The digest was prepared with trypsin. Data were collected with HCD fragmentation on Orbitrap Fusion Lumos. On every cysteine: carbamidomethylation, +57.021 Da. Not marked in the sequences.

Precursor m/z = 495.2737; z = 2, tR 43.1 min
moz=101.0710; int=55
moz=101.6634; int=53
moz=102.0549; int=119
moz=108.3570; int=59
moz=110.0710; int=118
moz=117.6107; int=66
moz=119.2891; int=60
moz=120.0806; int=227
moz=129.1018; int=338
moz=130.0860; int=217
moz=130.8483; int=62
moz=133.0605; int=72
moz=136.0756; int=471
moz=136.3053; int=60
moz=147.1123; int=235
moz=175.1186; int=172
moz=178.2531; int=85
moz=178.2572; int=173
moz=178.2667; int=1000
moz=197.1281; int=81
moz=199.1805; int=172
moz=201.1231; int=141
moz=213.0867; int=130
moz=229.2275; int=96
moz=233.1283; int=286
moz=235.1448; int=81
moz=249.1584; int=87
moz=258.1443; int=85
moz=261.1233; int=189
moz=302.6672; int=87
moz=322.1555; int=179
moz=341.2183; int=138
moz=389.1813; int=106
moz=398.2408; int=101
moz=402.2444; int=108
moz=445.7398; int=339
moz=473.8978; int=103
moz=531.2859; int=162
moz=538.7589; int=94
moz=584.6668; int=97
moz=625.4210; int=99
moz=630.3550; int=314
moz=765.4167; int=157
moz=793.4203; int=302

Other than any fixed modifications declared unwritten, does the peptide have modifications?
Negative.

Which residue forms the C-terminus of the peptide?
Arginine, i.e. R.

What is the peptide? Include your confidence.
  VPYVELGGR - very high

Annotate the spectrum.
E immonium = 102.0549 | Y immonium = 136.0756 | y1 = 175.1186 | b2 = 197.1281 | y4 = 402.2444 | y8^2+ = 445.7398 | y5 = 531.2859 | y6 = 630.3550 | y7 = 793.4203

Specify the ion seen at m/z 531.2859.
The ion y5 accounts for m/z 531.2859: the last 5 residues (ELGGR), charge 1+.

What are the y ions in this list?
y1, y4, y5, y6, y7 and y8.